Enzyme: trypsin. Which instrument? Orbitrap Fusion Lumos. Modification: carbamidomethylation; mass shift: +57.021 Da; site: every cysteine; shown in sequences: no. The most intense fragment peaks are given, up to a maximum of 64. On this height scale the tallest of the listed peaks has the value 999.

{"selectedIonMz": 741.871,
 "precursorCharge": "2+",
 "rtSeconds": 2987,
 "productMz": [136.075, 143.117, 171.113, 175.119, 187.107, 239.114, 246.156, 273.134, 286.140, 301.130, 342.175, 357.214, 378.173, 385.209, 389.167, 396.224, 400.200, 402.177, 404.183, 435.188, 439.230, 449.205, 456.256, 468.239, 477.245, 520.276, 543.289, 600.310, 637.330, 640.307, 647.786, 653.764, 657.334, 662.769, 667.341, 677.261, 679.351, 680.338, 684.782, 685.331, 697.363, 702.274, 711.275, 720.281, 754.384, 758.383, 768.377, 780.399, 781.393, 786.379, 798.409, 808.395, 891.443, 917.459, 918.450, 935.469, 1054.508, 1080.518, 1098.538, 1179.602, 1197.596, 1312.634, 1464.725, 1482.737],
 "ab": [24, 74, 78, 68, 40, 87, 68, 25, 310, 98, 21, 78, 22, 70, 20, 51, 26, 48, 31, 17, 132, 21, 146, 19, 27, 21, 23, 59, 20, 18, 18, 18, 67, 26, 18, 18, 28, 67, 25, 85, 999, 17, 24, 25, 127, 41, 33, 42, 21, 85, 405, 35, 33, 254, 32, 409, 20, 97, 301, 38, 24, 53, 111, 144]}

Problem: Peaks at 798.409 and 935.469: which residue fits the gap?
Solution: Observed difference: 137.060. Matching residue: histidine (H). Residue mass: 137.059.

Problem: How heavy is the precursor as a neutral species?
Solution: 1481.727 Da [(m/z − 1.00728) × 2].

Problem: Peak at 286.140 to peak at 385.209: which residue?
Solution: Spacing 99.069 -> valine (V), residue mass 99.068.

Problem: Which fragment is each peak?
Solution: {"697.36": "y7", "935.47": "y9", "798.41": "y8", "286.14": "b3", "1098.54": "y10", "917.46": "y9-H2O", "456.26": "y4", "1482.74": "precursor", "439.23": "y4-NH3", "301.13": "YH internal", "1080.52": "y10-H2O", "239.11": "HT internal", "685.33": "b6", "786.38": "b7", "171.11": "b2", "357.21": "a4", "143.12": "a2", "385.21": "b4", "175.12": "y1", "680.34": "y7-NH3", "657.33": "a6", "600.31": "y6", "1312.63": "y12", "402.18": "YHT internal", "780.40": "y8-H2O", "758.38": "a7", "1179.60": "y11-H2O", "918.45": "y9-NH3", "679.35": "y7-H2O", "400.20": "VYH internal", "273.13": "YH-CO internal", "1197.60": "y11", "136.08": "imm. Y", "543.29": "y5", "342.18": "y3-NH3", "468.24": "y9^2"}

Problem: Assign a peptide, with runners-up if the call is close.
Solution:
1) GIDVYHTPGSPPSR - 0.99

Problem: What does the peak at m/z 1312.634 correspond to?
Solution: Peak m/z 1312.634 -> y12: the last 12 residues (DVYHTPGSPPSR), charge 1+.

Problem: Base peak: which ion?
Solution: The ion y7 gives the peak at m/z 697.363; it corresponds to the last 7 residues (PGSPPSR), charge 1+.